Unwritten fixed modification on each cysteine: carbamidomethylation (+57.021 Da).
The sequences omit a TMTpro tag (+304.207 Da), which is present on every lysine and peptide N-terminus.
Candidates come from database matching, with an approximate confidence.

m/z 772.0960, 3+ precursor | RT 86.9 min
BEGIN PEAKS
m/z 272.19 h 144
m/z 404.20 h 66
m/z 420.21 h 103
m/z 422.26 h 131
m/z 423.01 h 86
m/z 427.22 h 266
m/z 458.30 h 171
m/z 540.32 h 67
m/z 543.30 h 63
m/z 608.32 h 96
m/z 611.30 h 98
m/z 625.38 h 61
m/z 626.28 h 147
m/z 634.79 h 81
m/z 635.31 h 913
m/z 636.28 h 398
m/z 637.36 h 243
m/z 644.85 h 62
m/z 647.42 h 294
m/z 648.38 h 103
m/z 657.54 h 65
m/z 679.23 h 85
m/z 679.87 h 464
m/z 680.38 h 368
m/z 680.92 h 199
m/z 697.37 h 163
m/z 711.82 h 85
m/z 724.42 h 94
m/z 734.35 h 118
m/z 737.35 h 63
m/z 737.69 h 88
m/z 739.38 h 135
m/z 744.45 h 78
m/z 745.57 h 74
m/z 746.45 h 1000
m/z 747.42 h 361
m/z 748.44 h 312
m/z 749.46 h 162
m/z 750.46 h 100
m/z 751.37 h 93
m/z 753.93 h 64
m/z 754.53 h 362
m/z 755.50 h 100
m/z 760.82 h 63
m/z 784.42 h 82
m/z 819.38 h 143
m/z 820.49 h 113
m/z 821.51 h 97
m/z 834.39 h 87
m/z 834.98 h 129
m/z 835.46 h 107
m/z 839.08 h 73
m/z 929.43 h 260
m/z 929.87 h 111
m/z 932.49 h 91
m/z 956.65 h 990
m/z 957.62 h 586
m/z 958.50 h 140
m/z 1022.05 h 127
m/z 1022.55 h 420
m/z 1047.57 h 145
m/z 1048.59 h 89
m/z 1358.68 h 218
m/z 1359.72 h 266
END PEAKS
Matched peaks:
272.19,y2 +PR
635.31,y5 +PHE
819.38,y7 +AL
932.49,y8 +L
1047.57,y9 +D
1358.68,y12 +PDV
679.87,y12++
834.39,y15++ +VPL
404.20,b1 +V
647.42,b4 +AGD
746.45,b5 +V
1022.55,b17++
625.38,b10-H2O++
636.28,y5 13C
648.38,b4 13C
747.42,b5 13C
1048.59,y9 13C
Top hit: VAGDVPLPDVDLALPHEPR, 0.99
Elemental formula: C98[13C]7H169N25[15N]2O31
Calculated mass: 2313.2653 Da
Error: +0.4 ppm
Intensity explained: 40%
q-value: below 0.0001
Protein match: 5'-3' exonuclease (KY5_1422, A0A291Q3U6)
Protein positions: 256-274
Species: Streptomyces formicae
Neutral mass: 2313.266 Da
Order taken from the database: A2-D4, P6-L7, P8-V10, A13-L14, P15-E17, P18-R19

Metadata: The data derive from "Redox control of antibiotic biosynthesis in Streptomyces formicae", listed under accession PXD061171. In terms of species, the sample is from Streptomyces formicae. Biomass from SFM agar (5 days, cellophane) lysed in SDS, chloroform/methanol precipitation, trypsin digestion in SDC, TMT16plex labelling, pooled, high-pH reversed-phase fractionation, LC-MS/MS on Orbitrap Eclipse. Conditions of this sample: material: whole-cell biomass; medium: SFM agar; time: 5 days growth. Enzyme: trypsin. MS2 spectra: CID, acquired on Orbitrap Eclipse. MS2 resolution: low (0.5 m/z tolerance).